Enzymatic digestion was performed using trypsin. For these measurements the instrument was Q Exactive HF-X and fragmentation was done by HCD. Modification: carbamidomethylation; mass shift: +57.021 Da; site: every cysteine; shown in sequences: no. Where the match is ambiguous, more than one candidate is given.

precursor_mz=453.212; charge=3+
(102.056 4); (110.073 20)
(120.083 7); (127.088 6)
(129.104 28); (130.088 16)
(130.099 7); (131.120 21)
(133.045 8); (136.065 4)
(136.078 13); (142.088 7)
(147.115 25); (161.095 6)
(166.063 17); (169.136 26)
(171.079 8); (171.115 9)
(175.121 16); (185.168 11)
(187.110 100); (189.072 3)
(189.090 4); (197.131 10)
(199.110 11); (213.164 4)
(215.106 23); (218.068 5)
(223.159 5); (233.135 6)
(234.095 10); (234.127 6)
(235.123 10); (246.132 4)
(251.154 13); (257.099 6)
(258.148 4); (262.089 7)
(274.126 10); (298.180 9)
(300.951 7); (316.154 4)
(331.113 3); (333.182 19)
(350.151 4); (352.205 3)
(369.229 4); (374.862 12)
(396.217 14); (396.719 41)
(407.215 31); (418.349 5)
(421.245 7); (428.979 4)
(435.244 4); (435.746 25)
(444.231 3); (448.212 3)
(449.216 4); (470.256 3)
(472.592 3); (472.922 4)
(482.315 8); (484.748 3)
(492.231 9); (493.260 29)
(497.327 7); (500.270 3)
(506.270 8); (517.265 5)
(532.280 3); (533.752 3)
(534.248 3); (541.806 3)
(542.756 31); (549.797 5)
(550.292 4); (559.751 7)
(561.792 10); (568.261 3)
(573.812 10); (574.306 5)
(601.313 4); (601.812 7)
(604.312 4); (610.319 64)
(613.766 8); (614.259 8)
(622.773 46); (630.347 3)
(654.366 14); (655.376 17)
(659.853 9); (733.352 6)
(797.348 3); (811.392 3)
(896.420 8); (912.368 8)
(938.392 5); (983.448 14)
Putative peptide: ICTSYERN[Deamidated]GEK
Reliability: near certain
Modified residues: deamidation on N8 | Share of listed intensity explained: 25% | Cleavages seen: 9 of 10 | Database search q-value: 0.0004 | Protein's organism: Carnobacterium maltaromaticum
Peak assignments: 102.06 = Imm-E, 129.10 = y1-H2O, 130.09 = y1-NH3, 133.05 = Imm-C(cam), 136.08 = Imm-Y, 147.12 = y1, 246.13 = a2, 258.15 = y2-H2O, 274.13 = b2, 316.15 = y3-NH3, 333.18 = y3, 448.21 = y4, 492.23 = y8²⁺, 533.75 = y9-H2O²⁺, 534.25 = y9-NH3²⁺, 542.76 = y9²⁺, 604.31 = y5, 613.77 = y10-H2O²⁺, 614.26 = y10-NH3²⁺, 622.77 = y10²⁺, 733.35 = y6, 896.42 = y7, 983.45 = y8